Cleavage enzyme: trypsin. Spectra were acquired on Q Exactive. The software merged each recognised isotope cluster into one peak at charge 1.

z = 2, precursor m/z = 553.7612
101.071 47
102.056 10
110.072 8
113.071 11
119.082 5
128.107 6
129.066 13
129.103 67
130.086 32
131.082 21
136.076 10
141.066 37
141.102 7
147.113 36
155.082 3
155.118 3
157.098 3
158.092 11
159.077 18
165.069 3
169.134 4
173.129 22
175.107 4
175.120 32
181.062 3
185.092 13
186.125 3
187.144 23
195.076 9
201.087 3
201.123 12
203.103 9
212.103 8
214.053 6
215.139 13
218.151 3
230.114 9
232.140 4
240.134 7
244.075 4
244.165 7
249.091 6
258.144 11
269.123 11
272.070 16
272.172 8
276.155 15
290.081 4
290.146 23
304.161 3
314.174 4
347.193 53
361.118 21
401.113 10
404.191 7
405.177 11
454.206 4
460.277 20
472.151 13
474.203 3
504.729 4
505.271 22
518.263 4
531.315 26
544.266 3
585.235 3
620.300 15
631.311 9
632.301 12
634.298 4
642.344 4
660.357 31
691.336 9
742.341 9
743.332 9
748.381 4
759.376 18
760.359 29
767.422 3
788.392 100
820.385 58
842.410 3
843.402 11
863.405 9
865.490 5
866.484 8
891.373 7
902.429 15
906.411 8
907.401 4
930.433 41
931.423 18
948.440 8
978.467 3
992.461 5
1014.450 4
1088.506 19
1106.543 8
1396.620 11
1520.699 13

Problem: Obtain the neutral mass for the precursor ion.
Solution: The m/z less the proton mass (1.00728), all multiplied by 2, is 1105.508 Da.

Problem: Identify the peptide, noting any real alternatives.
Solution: GTQC(+57.02)EAIAEK
Match confidence: firm, 99%

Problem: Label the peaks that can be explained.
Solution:
- y1+, 147.113
- y2+, 276.155
- y3+, 347.193
- y4+, 460.277
- y5+, 531.315
- y6+, 660.357
- y7+, 820.385
- y8+, 948.440
- b2+, 159.077
- y1-H2O+, 129.103
- y1-NH3+, 130.086
- y2-H2O+, 258.144
- y6-H2O+, 642.344
- y8-H2O+, 930.433
- y8-NH3+, 931.423
- b2-H2O+, 141.066
- b3-H2O+, 269.123
- a2+, 131.082
- int C(+57.02)EA, 361.118
- int C(+57.02)EAI, 474.203
- immonium Q, 101.071
- immonium E, 102.056